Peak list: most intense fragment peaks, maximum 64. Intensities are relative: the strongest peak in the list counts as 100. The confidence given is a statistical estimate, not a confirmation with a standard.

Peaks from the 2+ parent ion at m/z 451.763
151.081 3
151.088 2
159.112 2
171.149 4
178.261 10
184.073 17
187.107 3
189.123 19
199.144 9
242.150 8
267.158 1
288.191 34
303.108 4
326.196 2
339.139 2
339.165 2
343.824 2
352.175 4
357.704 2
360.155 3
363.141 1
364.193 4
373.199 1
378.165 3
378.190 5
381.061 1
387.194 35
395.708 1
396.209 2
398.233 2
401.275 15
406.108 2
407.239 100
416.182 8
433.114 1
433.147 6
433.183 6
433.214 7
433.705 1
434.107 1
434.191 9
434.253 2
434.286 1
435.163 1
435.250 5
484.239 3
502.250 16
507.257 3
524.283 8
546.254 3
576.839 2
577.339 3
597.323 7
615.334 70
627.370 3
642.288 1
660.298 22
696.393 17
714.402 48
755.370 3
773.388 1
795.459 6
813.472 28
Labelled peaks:
189.123	y2
288.191	y3
401.275	y4
187.107	b2
502.250	b5
615.334	b6
714.402	b7
813.472	b8
484.239	b5-H2O
597.323	b6-H2O
696.393	b7-H2O
795.459	b8-H2O
159.112	a2
171.149	VV-CO internal
199.144	VV internal
Top hit: SVSDIIVVA, almost certain, 99%
Backbone bonds with an ion: 5 of 8
Source protein: Transmembrane protein 98 (TMEM98, Q9Y2Y6)
Organism: Homo sapiens
Observed mass: 901.511 Da
Residues whose order the peaks leave open: S1-V2, S3-I5

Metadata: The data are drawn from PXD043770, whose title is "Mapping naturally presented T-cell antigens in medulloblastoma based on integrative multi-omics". Species sampled: Homo sapiens. Sample details: material: brain tumor tissue; clinical group: medulloblastoma; extract: HLA class I immunoprecipitation (W6/32). Prep note: protease digestion skipped. Measured on Orbitrap Fusion Lumos (CID).